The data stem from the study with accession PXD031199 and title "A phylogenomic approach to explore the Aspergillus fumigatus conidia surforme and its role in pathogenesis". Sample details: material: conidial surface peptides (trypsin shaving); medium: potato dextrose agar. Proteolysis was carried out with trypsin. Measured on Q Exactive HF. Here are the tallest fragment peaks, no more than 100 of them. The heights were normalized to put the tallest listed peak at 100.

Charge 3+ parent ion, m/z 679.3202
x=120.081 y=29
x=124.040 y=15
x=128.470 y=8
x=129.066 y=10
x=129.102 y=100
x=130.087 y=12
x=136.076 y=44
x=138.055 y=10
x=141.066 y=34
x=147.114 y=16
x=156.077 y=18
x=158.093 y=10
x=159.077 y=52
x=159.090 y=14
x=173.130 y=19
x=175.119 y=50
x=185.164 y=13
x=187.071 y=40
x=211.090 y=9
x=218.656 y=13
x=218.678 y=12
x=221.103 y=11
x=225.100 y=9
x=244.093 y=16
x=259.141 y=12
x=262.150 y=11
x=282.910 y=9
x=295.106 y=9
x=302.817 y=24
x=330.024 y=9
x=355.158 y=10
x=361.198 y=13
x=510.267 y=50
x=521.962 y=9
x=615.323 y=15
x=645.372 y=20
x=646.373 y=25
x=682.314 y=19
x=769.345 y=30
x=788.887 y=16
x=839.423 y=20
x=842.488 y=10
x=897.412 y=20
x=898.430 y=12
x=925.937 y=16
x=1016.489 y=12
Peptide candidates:
#1 GEGDTGAPRAGGIQSGDSFTR [very likely, 90%]
Modified residues: none
Calculated monoisotopic mass: 2034.9355 Da
Matched intensity: 39%
Bonds covered: 9 of 20
Protein match: ATPase inhibitor, mitochondrial (ALT_4532, A0AAN5YVP4)
Specificity: one end was not made by the enzyme
Order taken from the database: G1-E2, G6-I13, G16-D17, S18-T20
Matched peaks: 175.119 -> y1, 510.267 -> y4, 682.314 -> y6, 769.345 -> y7, 897.412 -> y8, 788.887 -> y16 2+, 839.423 -> y17 2+, 187.071 -> b2, 244.093 -> b3, 158.093 -> y1-NH3, 259.141 -> y2-NH3, 159.077 -> a2, 120.081 -> immonium F